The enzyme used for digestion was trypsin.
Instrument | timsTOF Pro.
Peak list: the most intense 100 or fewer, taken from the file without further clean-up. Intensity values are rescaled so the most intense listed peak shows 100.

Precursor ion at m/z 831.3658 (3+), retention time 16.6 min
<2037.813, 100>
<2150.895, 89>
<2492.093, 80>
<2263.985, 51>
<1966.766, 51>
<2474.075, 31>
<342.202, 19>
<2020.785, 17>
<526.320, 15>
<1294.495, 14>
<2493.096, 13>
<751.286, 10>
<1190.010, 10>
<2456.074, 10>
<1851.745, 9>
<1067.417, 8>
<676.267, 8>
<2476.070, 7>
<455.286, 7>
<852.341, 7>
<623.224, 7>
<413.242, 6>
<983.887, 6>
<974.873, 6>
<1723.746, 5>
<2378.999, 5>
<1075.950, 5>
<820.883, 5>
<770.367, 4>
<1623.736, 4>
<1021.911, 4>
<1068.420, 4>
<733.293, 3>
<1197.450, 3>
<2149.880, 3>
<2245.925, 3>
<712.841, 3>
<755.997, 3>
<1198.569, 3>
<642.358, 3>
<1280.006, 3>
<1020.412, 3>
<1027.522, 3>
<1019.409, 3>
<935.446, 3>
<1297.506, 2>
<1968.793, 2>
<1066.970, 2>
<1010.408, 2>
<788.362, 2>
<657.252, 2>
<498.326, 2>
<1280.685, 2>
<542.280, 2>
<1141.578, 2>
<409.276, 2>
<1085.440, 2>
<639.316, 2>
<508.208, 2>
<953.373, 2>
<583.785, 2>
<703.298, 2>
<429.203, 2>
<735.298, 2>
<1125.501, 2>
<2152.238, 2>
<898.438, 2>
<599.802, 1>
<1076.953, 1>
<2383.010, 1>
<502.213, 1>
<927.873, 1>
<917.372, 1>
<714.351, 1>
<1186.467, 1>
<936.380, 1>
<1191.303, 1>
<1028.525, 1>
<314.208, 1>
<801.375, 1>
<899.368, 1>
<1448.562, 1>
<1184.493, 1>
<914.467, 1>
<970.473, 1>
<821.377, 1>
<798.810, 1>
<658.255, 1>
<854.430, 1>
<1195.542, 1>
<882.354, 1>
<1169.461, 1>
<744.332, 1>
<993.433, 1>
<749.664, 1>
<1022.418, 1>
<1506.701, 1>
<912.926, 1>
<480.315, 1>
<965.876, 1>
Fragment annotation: 508.208 y4, 623.224 y5 +D, 751.286 y6 +Q, 852.341 y7 +T, 953.373 y8 +T, 1197.450 y10 +ED, 1294.495 y11 +P, 676.267 y12(2+) +G, 733.293 y13(2+) +N, 1851.745 y16 +EKE, 1966.766 y17 +D, 983.887 y17(2+), 2037.813 y18 +A, 1019.409 y18(2+), 2150.895 y19 +L, 1075.950 y19(2+), 2263.985 y20 +I, 2378.999 y21 +D, 1190.010 y21(2+), 342.202 b3 +LDI, 455.286 b4 +L, 526.320 b5 +A, 1027.522 b9, 1141.578 b10 +N, 1198.569 b11 +G, 599.802 b11(2+), 712.841 b13(2+) +PE, 770.367 b14(2+) +D, 820.883 b15(2+) +T, 935.446 b17(2+) +TQ, 936.380 y8-NH3, 1448.562 y13-NH3, 917.372 y16-H2O(2+), 974.873 y17-H2O(2+), 2020.785 y18-NH3, 1010.408 y18-H2O(2+), 1066.970 y19-H2O(2+), 1067.417 y19-NH3(2+), 2245.925 y20-H2O, 639.316 b12-H2O(2+), 1623.736 b15-NH3, 314.208 a3, 498.326 a5, 2492.093 precursor, 502.213 internal-DEKE, 1028.525 b9 M+1, 2493.096 precursor M+1
Match: LDILADEKENGPEDTTQDDDMK
Match confidence: 99%
PTMs: none
Precursor error: -6.1 ppm
Matched intensity: 81%
Bonds covered: 16 of 21
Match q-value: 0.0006
Measured neutral mass: 2491.076 Da
Cleavage: one end was not made by the enzyme